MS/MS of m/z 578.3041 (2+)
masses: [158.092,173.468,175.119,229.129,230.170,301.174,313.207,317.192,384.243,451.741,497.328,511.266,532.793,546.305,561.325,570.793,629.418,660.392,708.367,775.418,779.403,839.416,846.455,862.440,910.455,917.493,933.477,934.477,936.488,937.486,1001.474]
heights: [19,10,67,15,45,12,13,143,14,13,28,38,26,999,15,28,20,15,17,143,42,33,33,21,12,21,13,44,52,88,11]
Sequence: (+229.16)-M(+15.99)ALYDAAR
ID confidence: 0.99
Mods: a TMT 6/10/11-plex tag on the N-terminus and oxidation on M1; Theoretical neutral mass: 1154.5957 Da; Precursor mass error: -1.8 ppm; Share of listed intensity explained: 81%; Bonds covered: 6 of 7; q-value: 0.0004; Taxon: Chaetomium thermophilum; Order taken from the database: Y4-D5
Identified fragments: y1+ +R = 175.119 | y3+ +AA = 317.192 | y6+ +LYD = 708.367 | y7+ +A = 779.403 | b3+ +(+229.16)-M(+15.99)AL = 561.325 | b5+ +YD = 839.416 | b6+ +A = 910.455 | y1-NH3+ = 158.092 | y2-NH3+ = 229.129 | b2-CH4SO+ = 384.243 | b3-CH4SO+ = 497.328 | b4-CH4SO+ = 660.392 | b5-CH4SO+ = 775.418 | b6-CH4SO+ = 846.455 | b7-CH4SO+ = 917.493 | p-CH4SO++ = 546.305 | intact tag = 230.170

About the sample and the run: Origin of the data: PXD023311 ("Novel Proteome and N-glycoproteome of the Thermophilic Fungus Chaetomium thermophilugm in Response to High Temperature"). Origin (species): Thermochaetoides thermophila. Sample details: strain: CGMCC 3.17990; material: mycelium; medium: CCM medium; time: 3 days growth; temperature: 30, 50 and 55 °C mixed in one TMT set; fraction: 2. Protease used: trypsin. Fragmentation was carried out by HCD, with Q Exactive Plus as the instrument.